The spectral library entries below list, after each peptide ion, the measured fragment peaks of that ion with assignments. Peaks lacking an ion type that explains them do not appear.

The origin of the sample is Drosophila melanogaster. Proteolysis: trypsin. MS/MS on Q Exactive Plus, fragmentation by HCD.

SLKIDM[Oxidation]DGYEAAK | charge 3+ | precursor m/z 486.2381
mz:129.102 ab:51 "y1-H2O+" | mz:130.086 ab:10 "y1-NH3+" | mz:136.076 ab:20 "Imm-Y" |
mz:147.113 ab:17 "y1+" | mz:173.129 ab:100 "a2+" | mz:201.124 ab:17 "b2+" |
mz:218.150 ab:14 "y2+" | mz:289.187 ab:15 "y3+" | mz:291.150 ab:4 "y5++" |
mz:352.686 ab:4 "b6++" | mz:400.219 ab:6 "y4-H2O+" | mz:410.200 ab:4 "b7++" |
mz:418.230 ab:18 "y4+" | mz:464.906 ab:13 "parent-CH4SO+++" | mz:504.245 ab:7 "internal KIDM[Oxidation]" |
mz:557.330 ab:12 "b5+" | mz:581.295 ab:14 "y5+" | mz:596.796 ab:16 "y11-CH4SO++" |
mz:619.789 ab:10 "y11-H2O++" | mz:628.795 ab:37 "y11++" | mz:638.315 ab:21 "y6+" |
mz:685.335 ab:4 "y12++" | mz:753.342 ab:15 "y7+" | mz:1015.405 ab:4 "y9+"
ID confidence: high, 99%

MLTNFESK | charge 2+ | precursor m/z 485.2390
mz:74.061 ab:5 "Imm-T" | mz:84.045 ab:4 "Imm-E-H2O" | mz:84.081 ab:12 "Imm-K-NH3" |
mz:86.097 ab:38 "Imm-L/I" | mz:87.056 ab:3 "Imm-N" | mz:102.055 ab:3 "Imm-E" |
mz:104.053 ab:60 "Imm-M" | mz:120.081 ab:4 "Imm-F" | mz:129.102 ab:15 "y1-H2O+" |
mz:130.086 ab:5 "y1-NH3+" | mz:147.113 ab:8 "y1+" | mz:216.098 ab:7 "internal TN" |
mz:216.134 ab:3 "y2-H2O+" | mz:217.137 ab:100 "a2+" | mz:234.145 ab:15 "y2+" |
mz:245.132 ab:16 "b2+" | mz:345.177 ab:3 "y3-H2O+" | mz:363.166 ab:4 "internal TNF" |
mz:363.188 ab:4 "y3+" | mz:476.234 ab:5 "parent-H2O++" | mz:492.210 ab:3 "internal TNFE" |
mz:510.256 ab:7 "y4+" | mz:624.299 ab:9 "y5+" | mz:725.346 ab:59 "y6+" |
mz:820.420 ab:5 "y7-H2O+" | mz:838.432 ab:19 "y7+"
ID confidence: high, 99%

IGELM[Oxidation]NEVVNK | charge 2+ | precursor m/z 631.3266
mz:102.055 ab:30 "Imm-E" | mz:129.102 ab:87 "y1-H2O+" | mz:130.087 ab:20 "y1-NH3+" |
mz:147.113 ab:56 "y1+" | mz:171.113 ab:54 "b2+" | mz:187.071 ab:20 "internal GE" |
mz:215.139 ab:15 "internal EL-CO" | mz:225.123 ab:11 "internal EL-H2O" | mz:243.134 ab:12 "internal EL" |
mz:244.129 ab:23 "y2-NH3+" | mz:261.156 ab:100 "y2+" | mz:300.156 ab:89 "b3+" |
mz:360.224 ab:63 "y3+" | mz:413.240 ab:15 "b4+" | mz:459.292 ab:29 "y4+" |
mz:481.753 ab:29 "y8++" | mz:574.785 ab:14 "y10++" | mz:588.337 ab:13 "y5+" |
mz:599.328 ab:17 "parent-CH4SO++" | mz:622.323 ab:32 "parent-H2O++" | mz:702.380 ab:52 "y6+" |
mz:785.416 ab:19 "y7-CH4SO+" | mz:849.415 ab:60 "y7+" | mz:898.501 ab:16 "y8-CH4SO+" |
mz:902.428 ab:14 "b8+" | mz:962.497 ab:40 "y8+" | mz:1001.496 ab:12 "b9+" |
mz:1084.563 ab:23 "y10-CH4SO+" | mz:1091.536 ab:17 "y9+" | mz:1148.562 ab:66 "y10+"
ID confidence: high, 99%

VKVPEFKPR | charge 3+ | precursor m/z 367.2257
mz:84.045 ab:7 "Imm-E-H2O" | mz:84.081 ab:36 "Imm-K-NH3" | mz:102.055 ab:6 "Imm-E" |
mz:120.081 ab:17 "Imm-F" | mz:175.119 ab:23 "y1+" | mz:228.171 ab:11 "b2+" |
mz:272.172 ab:20 "y2+" | mz:274.171 ab:13 "y4++" | mz:334.203 ab:7 "y8+++" |
mz:387.219 ab:100 "y6++" | mz:436.753 ab:34 "y7++" | mz:500.801 ab:15 "y8++" |
mz:547.334 ab:14 "y4+" | mz:676.379 ab:9 "y5+" | mz:773.431 ab:32 "y6+"
ID confidence: high, 99%

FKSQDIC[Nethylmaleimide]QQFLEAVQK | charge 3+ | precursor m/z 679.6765
mz:147.113 ab:20 "y1+" | mz:233.165 ab:17 "internal FL-CO" | mz:243.134 ab:10 "internal LE" |
mz:257.161 ab:16 "y2-H2O+" | mz:258.145 ab:32 "y2-NH3+" | mz:261.160 ab:10 "internal FL" |
mz:275.172 ab:28 "y2+" | mz:276.171 ab:25 "b2+" | mz:314.171 ab:12 "internal LEA" |
mz:331.125 ab:15 "internal SQD" | mz:357.123 ab:32 "internal C[Nethylmaleimide]Q" | mz:374.240 ab:19 "y3+" |
mz:444.208 ab:9 "internal SQDI" | mz:445.277 ab:43 "y4+" | mz:472.764 ab:10 "y8-H2O++" |
mz:485.182 ab:14 "internal C[Nethylmaleimide]QQ" | mz:538.248 ab:9 "b8++" | mz:556.309 ab:10 "y5-H2O+" |
mz:574.320 ab:69 "y5+" | mz:606.289 ab:27 "b5+" | mz:687.404 ab:94 "y6+" |
mz:702.348 ab:11 "b6-NH3+" | mz:719.373 ab:41 "b6+" | mz:834.472 ab:100 "y7+" |
mz:945.506 ab:19 "y8-NH3+" | mz:947.429 ab:19 "b7+" | mz:962.532 ab:23 "y8+" |
mz:1073.562 ab:10 "y9-NH3+" | mz:1075.489 ab:13 "b8+" | mz:1203.543 ab:15 "b9+"
ID confidence: high, 99%